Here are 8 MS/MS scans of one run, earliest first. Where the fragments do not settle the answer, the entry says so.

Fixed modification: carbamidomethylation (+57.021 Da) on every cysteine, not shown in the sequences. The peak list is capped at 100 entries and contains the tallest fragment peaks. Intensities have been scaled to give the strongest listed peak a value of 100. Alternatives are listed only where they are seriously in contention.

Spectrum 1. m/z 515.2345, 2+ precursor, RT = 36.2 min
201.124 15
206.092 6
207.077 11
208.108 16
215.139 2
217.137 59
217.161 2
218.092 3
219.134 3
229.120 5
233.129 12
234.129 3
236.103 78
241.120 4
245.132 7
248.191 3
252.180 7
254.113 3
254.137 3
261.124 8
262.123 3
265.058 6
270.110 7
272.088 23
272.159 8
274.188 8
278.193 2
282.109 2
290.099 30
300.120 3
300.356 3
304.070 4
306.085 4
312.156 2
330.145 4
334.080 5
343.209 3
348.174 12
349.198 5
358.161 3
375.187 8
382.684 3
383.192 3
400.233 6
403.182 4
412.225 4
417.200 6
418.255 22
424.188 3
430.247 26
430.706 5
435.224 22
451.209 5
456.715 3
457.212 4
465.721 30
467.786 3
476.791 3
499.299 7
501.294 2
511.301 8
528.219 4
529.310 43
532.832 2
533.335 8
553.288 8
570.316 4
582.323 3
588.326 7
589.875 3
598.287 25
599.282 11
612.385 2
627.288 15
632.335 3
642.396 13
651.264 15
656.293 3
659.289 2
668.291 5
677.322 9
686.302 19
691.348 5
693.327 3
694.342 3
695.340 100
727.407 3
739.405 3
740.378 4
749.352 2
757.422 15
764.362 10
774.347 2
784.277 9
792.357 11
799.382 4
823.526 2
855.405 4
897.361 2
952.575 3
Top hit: SSDIVSS[+79.9663]VR, 0.80; else SSDIVS[+79.9663]SVR, 0.20
The fragments leave the site open.
Peak labels (first sequence):
  272.088 b3-H2O+
  274.188 y2+
  290.099 b3+
  343.209 y3-H3PO4+
  375.187 a4+
  403.182 b4+
  528.219 y4+
  529.310 y5-H3PO4+
  627.288 y5+
  642.396 y6-H3PO4+
  740.378 y6+
  757.422 y7-H3PO4+
  855.405 y7+

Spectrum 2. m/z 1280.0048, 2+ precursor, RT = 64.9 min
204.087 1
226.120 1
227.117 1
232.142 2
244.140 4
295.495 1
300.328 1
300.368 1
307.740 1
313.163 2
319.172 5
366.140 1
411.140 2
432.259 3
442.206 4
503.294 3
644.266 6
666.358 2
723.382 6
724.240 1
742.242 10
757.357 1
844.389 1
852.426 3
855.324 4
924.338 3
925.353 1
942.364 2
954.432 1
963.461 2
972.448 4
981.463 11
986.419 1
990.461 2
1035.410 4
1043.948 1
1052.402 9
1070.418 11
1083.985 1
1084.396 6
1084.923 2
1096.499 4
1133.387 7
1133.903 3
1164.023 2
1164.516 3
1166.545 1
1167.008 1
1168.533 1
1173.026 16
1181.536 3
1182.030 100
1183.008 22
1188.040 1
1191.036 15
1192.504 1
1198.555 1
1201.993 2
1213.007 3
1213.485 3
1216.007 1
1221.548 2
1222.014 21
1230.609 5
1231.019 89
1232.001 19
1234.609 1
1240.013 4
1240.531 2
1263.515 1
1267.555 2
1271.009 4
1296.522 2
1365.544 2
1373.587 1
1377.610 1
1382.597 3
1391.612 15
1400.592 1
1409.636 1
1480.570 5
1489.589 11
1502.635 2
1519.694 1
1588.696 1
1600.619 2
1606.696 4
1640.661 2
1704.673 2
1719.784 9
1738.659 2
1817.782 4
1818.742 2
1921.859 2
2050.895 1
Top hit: SRS[+79.9663]ESDLSQPES[+79.9663]DEEGYALSGR, 0.98
Share of listed intensity explained: 48%
Peak labels:
  226.120 int(QP)
  227.117 b2-NH3+
  232.142 y2+
  244.140 b2+
  313.163 b3-H3PO4+
  319.172 y3+
  411.140 b3+
  432.259 y4+
  442.206 b4-H3PO4+
  503.294 y5+
  644.266 b6-H3PO4+
  666.358 y6+
  723.382 y7+
  724.240 b6-H2O+
  742.242 b6+
  757.357 b7-H3PO4+
  844.389 b8-H3PO4+
  852.426 y8+
  855.324 b7+
  924.338 b8-H2O+
  942.364 b8+
  963.461 y9-H2O+
  972.448 b9-H3PO4+
  981.463 y9+
  1052.402 b9-H2O+
  1070.418 b9+
  1096.499 y10+
  1198.555 b11-H3PO4+
  1231.019 prec-H3PO4++
  1271.009 prec-H2O++
  1296.522 b11+
  1365.544 b12-H3PO4+
  1391.612 y13-H3PO4+
  1480.570 b13-H3PO4+
  1489.589 y13+
  1519.694 y14-H3PO4+
  1600.619 y14-NH3+
  1606.696 y15-H3PO4+
  1704.673 y15+
  1719.784 y16-H3PO4+
  1738.659 b15-H3PO4+
  1817.782 y16+
  1921.859 y18-H3PO4+
  2050.895 y19-H3PO4+

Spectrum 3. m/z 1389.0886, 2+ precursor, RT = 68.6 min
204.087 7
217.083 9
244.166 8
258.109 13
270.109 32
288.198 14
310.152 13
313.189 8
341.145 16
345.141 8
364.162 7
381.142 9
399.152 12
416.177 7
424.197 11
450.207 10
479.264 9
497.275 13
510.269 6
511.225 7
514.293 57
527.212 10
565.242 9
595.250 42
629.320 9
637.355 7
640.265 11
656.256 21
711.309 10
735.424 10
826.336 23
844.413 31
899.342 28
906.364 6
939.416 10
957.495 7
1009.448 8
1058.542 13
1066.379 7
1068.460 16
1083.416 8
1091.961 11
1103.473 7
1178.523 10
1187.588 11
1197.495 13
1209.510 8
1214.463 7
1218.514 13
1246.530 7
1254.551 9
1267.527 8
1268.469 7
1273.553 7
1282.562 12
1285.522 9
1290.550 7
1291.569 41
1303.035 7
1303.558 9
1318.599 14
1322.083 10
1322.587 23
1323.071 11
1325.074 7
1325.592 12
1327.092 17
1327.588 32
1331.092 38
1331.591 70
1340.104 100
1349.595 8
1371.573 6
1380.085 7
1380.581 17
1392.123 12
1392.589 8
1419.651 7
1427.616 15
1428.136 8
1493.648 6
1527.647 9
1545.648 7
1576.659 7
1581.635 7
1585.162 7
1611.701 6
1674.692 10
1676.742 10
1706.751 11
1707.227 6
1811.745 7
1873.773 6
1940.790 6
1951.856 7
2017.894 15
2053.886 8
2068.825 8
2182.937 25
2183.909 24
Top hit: TAHNSEADLEESFNEHELEPSS[+79.9663]PK, 0.90; else TAHNSEADLEESFNEHELEPS[+79.9663]SPK, 0.05
The fragments leave the site open.
Share of listed intensity explained: 33%
Peak labels (first sequence):
  244.166 y2+
  310.152 b3+
  313.189 y3-H3PO4+
  424.197 b4+
  497.275 y5-H3PO4+
  511.225 b5+
  595.250 y5+
  640.265 b6+
  711.309 b7+
  826.336 b8+
  906.364 b16++
  939.416 b9+
  1068.460 b10+
  1091.961 b19++
  1103.473 y9+
  1197.495 b11+
  1218.514 b22-H3PO4++
  1267.527 b22++
  1303.035 y22++
  1340.104 prec-H3PO4++
  1380.085 prec-H2O++
  1380.581 prec-NH3++
  1493.648 y12+
  1527.647 b14-H2O+
  1545.648 b14+
  1611.701 y14-H3PO4+
  1674.692 b15+
  1811.745 b16+
  1940.790 b17+
  1951.856 y16+
  2053.886 b18+
  2182.937 b19+

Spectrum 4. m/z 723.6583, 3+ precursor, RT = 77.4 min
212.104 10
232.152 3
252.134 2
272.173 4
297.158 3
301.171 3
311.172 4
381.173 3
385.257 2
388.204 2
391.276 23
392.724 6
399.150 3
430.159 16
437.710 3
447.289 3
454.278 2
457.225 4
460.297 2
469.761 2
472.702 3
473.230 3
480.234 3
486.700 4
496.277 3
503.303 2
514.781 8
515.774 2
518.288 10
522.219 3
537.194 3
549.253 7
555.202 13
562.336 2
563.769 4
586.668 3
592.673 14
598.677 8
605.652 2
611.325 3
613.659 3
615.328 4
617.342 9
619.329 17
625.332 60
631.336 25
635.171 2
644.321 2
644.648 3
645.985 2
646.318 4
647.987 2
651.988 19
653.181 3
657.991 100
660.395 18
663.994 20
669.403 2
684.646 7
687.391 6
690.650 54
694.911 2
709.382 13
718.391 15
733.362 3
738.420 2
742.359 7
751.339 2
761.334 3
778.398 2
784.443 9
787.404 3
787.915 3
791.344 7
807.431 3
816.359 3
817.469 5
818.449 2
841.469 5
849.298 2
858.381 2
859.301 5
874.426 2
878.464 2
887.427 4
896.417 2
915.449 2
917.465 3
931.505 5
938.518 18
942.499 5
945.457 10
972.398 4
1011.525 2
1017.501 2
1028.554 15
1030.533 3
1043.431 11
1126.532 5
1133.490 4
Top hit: ARHDS[+79.9663]PDLAPNVTYS[+79.9663]LPR, 0.95
Share of listed intensity explained: 21%
Peak labels:
  272.173 y2+
  311.172 int(PNV)
  381.173 b7-H3PO4++
  385.257 y3+
  430.159 b7++
  437.710 b8-H3PO4++
  454.278 y4-H3PO4+
  473.230 b9-H3PO4++
  480.234 b4+
  486.700 b8++
  514.781 y9-H3PO4++
  522.219 b9++
  549.253 b5-H3PO4+
  563.769 y9++
  617.342 y5-H3PO4+
  718.391 y6-H3PO4+
  761.334 b7-H3PO4+
  816.359 y6+
  817.469 y7-H3PO4+
  859.301 b7+
  874.426 b8-H3PO4+
  931.505 y8-H3PO4+
  945.457 b9-H3PO4+
  972.398 b8+
  1028.554 y9-H3PO4+
  1043.431 b9+
  1126.532 y9+

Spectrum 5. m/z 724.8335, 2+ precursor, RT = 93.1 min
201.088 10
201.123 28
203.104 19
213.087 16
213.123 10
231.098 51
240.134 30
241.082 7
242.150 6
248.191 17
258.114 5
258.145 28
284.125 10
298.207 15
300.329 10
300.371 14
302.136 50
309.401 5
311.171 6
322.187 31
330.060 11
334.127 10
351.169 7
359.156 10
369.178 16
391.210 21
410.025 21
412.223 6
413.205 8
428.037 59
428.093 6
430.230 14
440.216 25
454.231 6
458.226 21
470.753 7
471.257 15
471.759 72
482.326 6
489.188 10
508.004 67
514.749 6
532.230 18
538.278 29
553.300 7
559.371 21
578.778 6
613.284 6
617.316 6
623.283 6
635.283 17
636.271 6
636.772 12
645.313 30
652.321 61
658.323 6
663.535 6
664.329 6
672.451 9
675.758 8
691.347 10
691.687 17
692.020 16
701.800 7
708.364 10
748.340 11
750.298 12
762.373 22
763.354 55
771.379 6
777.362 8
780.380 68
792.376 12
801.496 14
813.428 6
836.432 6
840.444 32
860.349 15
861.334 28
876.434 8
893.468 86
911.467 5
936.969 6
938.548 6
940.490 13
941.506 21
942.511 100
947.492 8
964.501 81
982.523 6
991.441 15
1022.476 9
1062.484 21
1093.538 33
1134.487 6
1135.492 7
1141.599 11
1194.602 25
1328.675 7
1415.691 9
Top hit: GVTEAIQNFS[+79.9663]FR, 0.99
Share of listed intensity explained: 39%
Peak labels:
  240.134 b3-H2O+
  258.145 b3+
  284.125 int(TEA-H2O)
  302.136 int(TEA)
  322.187 y2+
  369.178 b4-H2O+
  391.210 y3-H3PO4+
  430.230 a5+
  440.216 b5-H2O+
  458.226 b5+
  489.188 y3+
  538.278 y4-H3PO4+
  553.300 b6-H2O+
  652.321 y5-H3PO4+
  750.298 y5+
  780.380 y6-H3PO4+
  860.349 y6-H2O+
  861.334 y6-NH3+
  893.468 y7-H3PO4+
  964.501 y8-H3PO4+
  991.441 y7+
  1062.484 y8+
  1093.538 y9-H3PO4+
  1194.602 y10-H3PO4+

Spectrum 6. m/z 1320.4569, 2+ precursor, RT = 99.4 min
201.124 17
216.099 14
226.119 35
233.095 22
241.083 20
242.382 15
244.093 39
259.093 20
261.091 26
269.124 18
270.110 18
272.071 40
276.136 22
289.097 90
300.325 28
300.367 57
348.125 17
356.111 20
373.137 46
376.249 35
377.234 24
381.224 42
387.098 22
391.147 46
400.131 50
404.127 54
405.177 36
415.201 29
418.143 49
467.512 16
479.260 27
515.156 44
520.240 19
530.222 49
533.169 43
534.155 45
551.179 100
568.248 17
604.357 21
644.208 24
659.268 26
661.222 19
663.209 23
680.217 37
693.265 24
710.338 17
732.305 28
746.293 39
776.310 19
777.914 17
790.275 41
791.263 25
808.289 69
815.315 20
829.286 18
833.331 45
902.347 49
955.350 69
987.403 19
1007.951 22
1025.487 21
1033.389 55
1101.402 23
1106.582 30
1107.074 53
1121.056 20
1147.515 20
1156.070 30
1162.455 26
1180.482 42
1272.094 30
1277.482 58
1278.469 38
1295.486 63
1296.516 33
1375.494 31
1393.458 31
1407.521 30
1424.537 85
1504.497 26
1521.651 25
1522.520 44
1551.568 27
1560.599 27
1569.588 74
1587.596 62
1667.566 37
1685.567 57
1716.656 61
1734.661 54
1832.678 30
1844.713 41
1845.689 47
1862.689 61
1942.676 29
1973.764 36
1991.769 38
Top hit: EREDESSS[+79.9663]MFDEYFQECQDE, 0.90; else EREDESS[+79.9663]SMFDEYFQECQDE, 0.05
The fragments leave the site open.
Share of listed intensity explained: 52%
Peak labels (first sequence):
  216.099 int(QD-CO)
  244.093 int(QD)
  269.124 b2-NH3+
  276.136 int(FQ)
  289.097 int(CQ)
  373.137 y3-H2O+
  391.147 y3+
  400.131 int(QEC-H2O)
  404.127 int(CQD)
  405.177 int(FQE)
  415.201 b3+
  418.143 int(QEC)
  530.222 b4+
  533.169 y4-H2O+
  534.155 y4-NH3+
  551.179 y4+
  659.268 b5+
  680.217 y5+
  746.293 b6+
  790.275 y6-H2O+
  791.263 y6-NH3+
  808.289 y6+
  815.315 b7-H2O+
  833.331 b7+
  902.347 b8-H3PO4+
  955.350 y7+
  1033.389 b9-H3PO4+
  1101.402 y8-NH3+
  1295.486 b11-H3PO4+
  1393.458 b11+
  1424.537 b12-H3PO4+
  1504.497 b12-H2O+
  1522.520 b12+
  1587.596 b13-H3PO4+
  1667.566 b13-H2O+
  1685.567 b13+
  1734.661 b14-H3PO4+
  1862.689 b15-H3PO4+
  1942.676 b15-H2O+
  1991.769 b16-H3PO4+

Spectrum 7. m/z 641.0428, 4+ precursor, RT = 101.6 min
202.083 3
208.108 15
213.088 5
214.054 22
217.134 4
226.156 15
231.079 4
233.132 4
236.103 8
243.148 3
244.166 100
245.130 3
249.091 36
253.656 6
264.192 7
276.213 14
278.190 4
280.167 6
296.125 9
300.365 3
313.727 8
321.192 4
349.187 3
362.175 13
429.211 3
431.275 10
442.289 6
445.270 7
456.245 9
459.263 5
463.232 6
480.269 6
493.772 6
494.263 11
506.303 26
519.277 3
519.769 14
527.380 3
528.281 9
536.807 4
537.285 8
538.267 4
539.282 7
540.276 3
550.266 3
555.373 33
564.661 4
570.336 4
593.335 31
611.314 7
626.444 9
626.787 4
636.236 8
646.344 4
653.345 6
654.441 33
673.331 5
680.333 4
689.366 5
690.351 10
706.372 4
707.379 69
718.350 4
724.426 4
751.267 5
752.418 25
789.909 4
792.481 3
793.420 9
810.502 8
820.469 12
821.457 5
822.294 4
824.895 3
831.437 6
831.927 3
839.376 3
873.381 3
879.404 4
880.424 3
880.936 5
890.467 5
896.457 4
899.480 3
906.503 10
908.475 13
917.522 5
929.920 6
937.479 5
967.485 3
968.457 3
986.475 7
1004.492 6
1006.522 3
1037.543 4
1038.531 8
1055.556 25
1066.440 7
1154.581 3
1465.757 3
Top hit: TM[+15.9949]IIS[+79.9663]PERLDPFADGGKT[+79.9663]PDPK, 0.90
Share of listed intensity explained: 23%
Peak labels:
  226.156 y2-H2O+
  231.079 b2-H2O+
  243.148 int(GGK)
  244.166 y2+
  249.091 b2+
  362.175 b3+
  456.245 y4+
  539.282 y5-H3PO4+
  611.314 int(PERLD)
  626.787 b10++
  879.404 y8+
  896.457 y9-H3PO4+
  967.485 y10-H3PO4+
  1154.581 b10-H3PO4+

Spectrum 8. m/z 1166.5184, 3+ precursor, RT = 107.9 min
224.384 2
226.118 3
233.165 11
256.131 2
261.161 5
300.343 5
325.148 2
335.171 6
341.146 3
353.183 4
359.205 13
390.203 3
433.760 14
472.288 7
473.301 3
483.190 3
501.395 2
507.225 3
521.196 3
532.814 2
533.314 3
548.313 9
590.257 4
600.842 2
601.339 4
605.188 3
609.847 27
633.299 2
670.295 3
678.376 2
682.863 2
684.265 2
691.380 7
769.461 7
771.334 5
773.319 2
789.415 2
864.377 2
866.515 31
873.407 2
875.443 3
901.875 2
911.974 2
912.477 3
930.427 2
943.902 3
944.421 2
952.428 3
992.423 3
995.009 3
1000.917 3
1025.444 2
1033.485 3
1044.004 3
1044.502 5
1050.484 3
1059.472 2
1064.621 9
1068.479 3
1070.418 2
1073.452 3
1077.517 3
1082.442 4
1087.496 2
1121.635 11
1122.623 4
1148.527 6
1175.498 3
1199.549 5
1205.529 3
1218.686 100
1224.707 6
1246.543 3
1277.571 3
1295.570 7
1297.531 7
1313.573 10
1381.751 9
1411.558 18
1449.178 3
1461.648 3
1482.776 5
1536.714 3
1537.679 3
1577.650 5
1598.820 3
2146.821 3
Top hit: T[+79.9663]SSDSALHTSVMNPS[+79.9663]PQDTYPGPTPPSILPSR, 0.30; else TS[+79.9663]SDSALHTSVMNPS[+79.9663]PQDTYPGPTPPSILPSR, 0.20; else TSS[+79.9663]DSALHTSVMNPS[+79.9663]PQDTYPGPTPPSILPSR, 0.20; else TSSDS[+79.9663]ALHTSVMNPS[+79.9663]PQDTYPGPTPPSILPSR, 0.15
The fragments leave the site open.
Peak labels (first sequence):
  226.118 int(PQ)
  256.131 int(GPT)
  341.146 int(PQD)
  353.183 int(PGPT)
  359.205 y3+
  433.760 y8++
  472.288 y4+
  532.814 y10++
  533.314 y10++ 13C
  600.842 y12-H2O++
  601.339 y12-NH3++
  609.847 y12++
  682.863 y13-NH3++
  691.380 y13++
  769.461 y7+
  866.515 y8+
  901.875 b17-H3PO4++
  911.974 y17++
  912.477 y17++ 13C
  995.009 y19-H3PO4++
  1044.004 y19++
  1044.502 y19++ 13C
  1064.621 y10+
  1121.635 y11+
  1199.549 b12-H3PO4+
  1218.686 y12+
  1297.531 b12+
  1313.573 b13-H3PO4+
  1381.751 y13+
  1411.558 b13+
  1577.650 b15-H3PO4+

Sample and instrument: The sample analysed here came from Homo sapiens. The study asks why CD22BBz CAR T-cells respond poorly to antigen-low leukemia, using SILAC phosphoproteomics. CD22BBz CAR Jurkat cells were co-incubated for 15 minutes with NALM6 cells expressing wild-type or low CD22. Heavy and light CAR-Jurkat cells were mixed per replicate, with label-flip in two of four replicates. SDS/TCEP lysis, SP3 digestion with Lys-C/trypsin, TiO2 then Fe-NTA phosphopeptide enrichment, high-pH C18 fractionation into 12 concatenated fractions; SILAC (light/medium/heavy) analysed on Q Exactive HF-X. Sample conditions: strain: Jurkat (CD22BBz CAR clone) co-incubated with NALM6; material: cells; time: 15 min co-incubation; extract: phosphopeptides (TiO2 and Fe-NTA enrichment); fraction: high pH fraction 6. enzyme=trypsin. MS/MS on Q Exactive HF-X, fragmentation by HCD.